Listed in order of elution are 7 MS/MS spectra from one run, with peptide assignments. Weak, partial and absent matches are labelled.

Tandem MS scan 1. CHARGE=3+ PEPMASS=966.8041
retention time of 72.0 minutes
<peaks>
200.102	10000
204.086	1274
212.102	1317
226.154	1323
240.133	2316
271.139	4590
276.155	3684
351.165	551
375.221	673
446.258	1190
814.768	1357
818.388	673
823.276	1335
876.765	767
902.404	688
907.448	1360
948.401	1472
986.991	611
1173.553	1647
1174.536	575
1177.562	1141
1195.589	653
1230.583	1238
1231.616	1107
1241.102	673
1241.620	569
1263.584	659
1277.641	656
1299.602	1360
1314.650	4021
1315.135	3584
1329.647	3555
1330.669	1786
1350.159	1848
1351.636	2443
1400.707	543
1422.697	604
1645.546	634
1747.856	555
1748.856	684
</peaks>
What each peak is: y2 (276.155), y3 (375.221), y4 (446.258), y13 (1329.647), y14 (1400.707), y17 (1747.856), y19^2 (986.991), y24^2 (1230.583), y26^2 (1314.650), y26^3 (876.765), y27^2 (1350.159), b2 (200.102), b3 (271.139), b24^2 (1177.562), b4-NH3 (351.165), b13-NH3 (1231.616), b14-NH3 (1330.669), PK internal (226.154), APA internal (240.133), y17 iso1 (1748.856)
Proposed peptides:
1. AQAPAASAEEPKPVEAPAANSDQTVAVKE plus a sodium ion in place of a proton (+21.982 Da), site not determined [low, 40%]
Measured neutral mass: 2897.390 Da

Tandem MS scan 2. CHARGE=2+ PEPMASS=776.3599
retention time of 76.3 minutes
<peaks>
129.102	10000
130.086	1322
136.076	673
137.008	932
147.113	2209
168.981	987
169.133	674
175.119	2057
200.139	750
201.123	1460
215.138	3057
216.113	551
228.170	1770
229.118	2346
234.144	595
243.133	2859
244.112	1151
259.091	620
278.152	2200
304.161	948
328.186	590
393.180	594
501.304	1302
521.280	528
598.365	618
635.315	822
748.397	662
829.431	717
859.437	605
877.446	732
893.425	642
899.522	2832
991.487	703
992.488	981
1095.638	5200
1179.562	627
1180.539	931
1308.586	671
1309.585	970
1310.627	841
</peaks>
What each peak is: y1 (147.113), y2 (278.152), y3 (393.180), y4 (521.280), y5 (635.315), y6 (748.397), y8 (991.487), y10 (1179.562), y11 (1308.586), b2 (243.133), y1-H2O (129.102), y1-NH3 (130.086), y7-NH3 (859.437), a2 (215.138), y8 iso1 (992.488), y11 iso1 (1309.585)
Proposed peptides:
1. IEEGMDQINKDMK selected as M+1 [low, 50%]
2. IEEGMDQ(deam)INKDMK [very low, 35%]
Measured neutral mass: 1550.705 Da (M+1 peak)

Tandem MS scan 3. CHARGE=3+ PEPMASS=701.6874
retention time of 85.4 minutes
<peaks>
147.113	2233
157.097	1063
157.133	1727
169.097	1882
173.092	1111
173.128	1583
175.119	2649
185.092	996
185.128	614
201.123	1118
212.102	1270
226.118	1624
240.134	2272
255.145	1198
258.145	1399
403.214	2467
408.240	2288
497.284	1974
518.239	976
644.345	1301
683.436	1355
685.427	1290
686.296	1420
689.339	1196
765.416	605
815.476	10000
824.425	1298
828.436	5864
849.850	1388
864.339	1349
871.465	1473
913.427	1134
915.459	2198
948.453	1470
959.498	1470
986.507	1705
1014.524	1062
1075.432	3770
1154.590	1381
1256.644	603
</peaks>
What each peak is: y1 (175.119), y4 (497.284), y5 (644.345), y7 (828.436), y8 (915.459), y9 (986.507), y11 (1154.590), b9 (948.453), y2-NH3 (255.145), PAA internal (240.134)
Proposed peptides:
1. QNPHDGVVTPAASPSFPQPR selected as M+1 [high, 90%]
Modifications: none
Elemental formula: C92H140N28O29
Matched intensity: 30%
Bonds covered: 7 of 19
Measured neutral mass: 2102.040 Da (M+1 peak)
Stretches of unproven order: Q1-T9, P10-A11, P14-S15, P17-P19

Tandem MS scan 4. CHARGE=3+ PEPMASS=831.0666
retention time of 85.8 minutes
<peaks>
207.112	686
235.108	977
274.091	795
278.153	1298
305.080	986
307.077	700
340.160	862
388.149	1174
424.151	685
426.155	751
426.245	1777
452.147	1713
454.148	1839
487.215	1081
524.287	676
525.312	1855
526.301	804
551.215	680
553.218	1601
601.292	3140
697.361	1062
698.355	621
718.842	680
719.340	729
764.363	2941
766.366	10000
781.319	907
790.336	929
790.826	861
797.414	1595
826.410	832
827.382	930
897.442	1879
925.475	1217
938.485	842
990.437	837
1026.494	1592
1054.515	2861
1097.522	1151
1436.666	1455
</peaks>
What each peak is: y4 (426.245), y5 (525.312), y7 (697.361), y8 (826.410), y9 (897.442), y10 (1026.494), y11 (1097.522), y15 (1436.666), y15^2 (718.842), b5 (601.292), b6 (698.355), b7 (797.414), b8 (925.475), b9 (1054.515), PGGQ internal (340.160), y15^2 iso1 (719.340)
Proposed peptides:
1. RESLDPVQEPGGQAEAEGDVPGPR selected as M+1 [very high, 99%]
Modifications: none
Elemental formula: C103H164N32O40
Matched intensity: 40%
Bonds covered: 12 of 23
Measured neutral mass: 2490.178 Da (M+1 peak)
Stretches of unproven order: R1-D5, P10-Q13, G18-D19, P21-R24

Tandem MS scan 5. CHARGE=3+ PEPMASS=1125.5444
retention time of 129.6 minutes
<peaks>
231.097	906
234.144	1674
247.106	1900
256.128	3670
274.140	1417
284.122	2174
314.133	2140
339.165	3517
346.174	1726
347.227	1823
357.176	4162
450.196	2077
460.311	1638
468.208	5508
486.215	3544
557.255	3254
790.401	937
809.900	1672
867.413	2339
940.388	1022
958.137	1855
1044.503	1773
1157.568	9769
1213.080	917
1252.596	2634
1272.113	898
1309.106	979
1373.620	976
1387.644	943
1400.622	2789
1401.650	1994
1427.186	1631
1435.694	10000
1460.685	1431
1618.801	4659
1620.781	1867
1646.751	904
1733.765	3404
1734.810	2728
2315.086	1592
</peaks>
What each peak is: y2 (234.144), y3 (347.227), y4 (460.311), y14 (1618.801), y14^2 (809.900), y15^2 (867.413), y21^2 (1157.568), y23^2 (1272.113), y26^2 (1435.694), b3 (274.140), y12-H2O (1387.644), y22-NH3^2 (1213.080), y26-NH3^2 (1427.186), b3-H2O (256.128), b4-H2O (357.176), b5-H2O (486.215), TE internal (231.097), PEG internal (284.122), PETTQ internal (557.255)
Proposed peptides:
1. ATTTEPETTQPEGVVVN(deam)GREEEQTAEEILSK selected as M+1 [high, 90%]
Modifications: deamidation on N17
Elemental formula: C140H229N37O59
Matched intensity: 57%
Bonds covered: 9 of 30
Measured neutral mass: 3373.611 Da (M+1 peak)
Stretches of unproven order: A1-T3, T4-E5, P6-T8, T9-Q10, P11-V16, G18-E27, S30-K31

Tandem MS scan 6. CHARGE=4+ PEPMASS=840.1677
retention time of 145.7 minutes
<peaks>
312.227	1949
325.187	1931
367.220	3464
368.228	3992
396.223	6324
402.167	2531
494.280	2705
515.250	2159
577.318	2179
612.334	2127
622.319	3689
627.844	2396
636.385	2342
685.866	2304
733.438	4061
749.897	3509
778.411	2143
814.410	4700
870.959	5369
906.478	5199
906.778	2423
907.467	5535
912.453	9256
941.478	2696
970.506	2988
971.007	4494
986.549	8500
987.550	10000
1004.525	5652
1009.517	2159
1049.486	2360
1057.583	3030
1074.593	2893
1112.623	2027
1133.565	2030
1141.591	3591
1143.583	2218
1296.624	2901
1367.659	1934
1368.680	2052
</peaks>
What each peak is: y12^2 (612.334), y13^2 (685.866), y14^2 (749.897), y15^2 (814.410), y16^2 (870.959), y17^2 (906.478), y18^2 (970.506), y25^2 (1368.680), b5 (396.223), b7 (622.319), a5 (368.228), GAPV internal (325.187), y18^2 iso1 (971.007)
Proposed peptides:
1. AGAPVPEPPSEEQ(deam)QQALEQFASAAAHSTPVRR [very low, 25%]
2. AGAPVPEPPSEEQQ(deam)QALEQFASAAAHSTPVRR [very low, 20%]
3. AGAPVPEPPSEEQQQALEQFASAAAHSTPVRR selected as M+1 [very low, 20%]
4. AGAPVPEPPSEEQQQ(deam)ALEQFASAAAHSTPVRR [very low, 15%]
Measured neutral mass: 3356.642 Da

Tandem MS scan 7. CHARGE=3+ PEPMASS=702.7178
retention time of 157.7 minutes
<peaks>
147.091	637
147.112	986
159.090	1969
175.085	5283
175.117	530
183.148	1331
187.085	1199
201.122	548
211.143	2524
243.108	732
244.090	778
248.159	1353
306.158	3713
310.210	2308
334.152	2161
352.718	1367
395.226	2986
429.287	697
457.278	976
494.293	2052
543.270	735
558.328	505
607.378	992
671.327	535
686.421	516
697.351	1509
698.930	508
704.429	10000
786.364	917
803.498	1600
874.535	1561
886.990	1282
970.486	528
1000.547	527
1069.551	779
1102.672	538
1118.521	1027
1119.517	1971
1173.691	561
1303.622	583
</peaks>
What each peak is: y1 (147.112), y2 (248.159), y3 (395.226), y4 (494.293), y5 (607.378), y6 (704.429), y6^2 (352.718), y7 (803.498), y8 (874.535), y11 (1173.691), y16^2 (886.990), b2 (334.152), b11 (1303.622), y6-H2O (686.421), a2 (306.158), PL-CO internal (183.148), PL internal (211.143), N(deam)Q internal (244.090), VPL internal (310.210), PLVF internal (457.278), PLVFT internal (558.328), imm. W (159.090)
Proposed peptides:
1. FWN(deam)QLDKADIAVPLVFTK [low, 55%]
2. FWNQ(deam)LDKADIAVPLVFTK [very low, 20%]
3. FWNQLDKADIAVPLVFTK selected as M+1 [very low, 20%]
Measured neutral mass: 2105.132 Da

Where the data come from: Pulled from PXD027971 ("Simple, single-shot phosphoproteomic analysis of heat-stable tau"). Organisms in this study: Macaca mulatta and Rattus norvegicus. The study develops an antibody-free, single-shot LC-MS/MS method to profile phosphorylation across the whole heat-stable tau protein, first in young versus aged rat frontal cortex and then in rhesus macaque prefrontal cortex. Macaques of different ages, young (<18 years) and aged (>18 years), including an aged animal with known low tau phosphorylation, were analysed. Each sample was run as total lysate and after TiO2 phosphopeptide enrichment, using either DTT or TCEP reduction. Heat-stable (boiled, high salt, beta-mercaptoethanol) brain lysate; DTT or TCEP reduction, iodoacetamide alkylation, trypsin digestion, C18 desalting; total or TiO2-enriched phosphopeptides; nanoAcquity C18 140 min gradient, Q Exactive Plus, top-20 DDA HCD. Sample conditions: material: dorsolateral prefrontal cortex; time: 28.6 years of age; age group: aged; extract: heat-stable fraction, total lysate (unenriched). Digestion of the proteins employed trypsin.